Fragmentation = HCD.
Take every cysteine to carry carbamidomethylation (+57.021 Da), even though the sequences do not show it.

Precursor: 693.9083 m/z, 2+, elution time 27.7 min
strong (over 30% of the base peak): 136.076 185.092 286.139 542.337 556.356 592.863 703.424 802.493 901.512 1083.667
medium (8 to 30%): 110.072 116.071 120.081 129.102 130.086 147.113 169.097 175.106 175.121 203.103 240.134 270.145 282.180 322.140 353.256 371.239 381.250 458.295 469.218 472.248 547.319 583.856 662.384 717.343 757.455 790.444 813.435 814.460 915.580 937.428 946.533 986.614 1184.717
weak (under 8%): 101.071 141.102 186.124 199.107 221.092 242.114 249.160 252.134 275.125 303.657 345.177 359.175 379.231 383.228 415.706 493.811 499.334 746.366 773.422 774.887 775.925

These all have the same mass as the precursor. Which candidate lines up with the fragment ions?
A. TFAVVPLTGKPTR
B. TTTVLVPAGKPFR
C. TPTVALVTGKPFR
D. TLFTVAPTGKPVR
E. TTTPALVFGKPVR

Choice E (TTTPALVFGKPVR). Matched fragment ions of the b and y series: 1 for A, 6 for B, 2 for C, 4 for D and 15 for E.

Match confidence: near certain
Ion assignments: 1083.667 [y10+], 542.337 [y10++], 703.424 [y6+], 802.493 [y7+], 185.092 [b2-H2O+], 286.139 [b3-H2O+], 556.356 [y5+], 592.863 [y11++], 915.580 [y8+], 169.097 [internal PA], 583.856 [y11-H2O++], 282.180 [internal PAL], 458.295 [y8++], 1184.717 [y11+], 371.239 [y3+], 986.614 [y9+], 203.103 [b2+], 381.250 [internal PALV], 175.121 [y1+], 175.106 [a2+], 270.145 [internal TPA], 120.081 [F immonium], 252.134 [internal TPA-H2O], 141.102 [internal PA-CO], 383.228 [internal TPAL], 199.107 [internal TP], 499.334 [y4+], 493.811 [y9++], 186.124 [internal GK]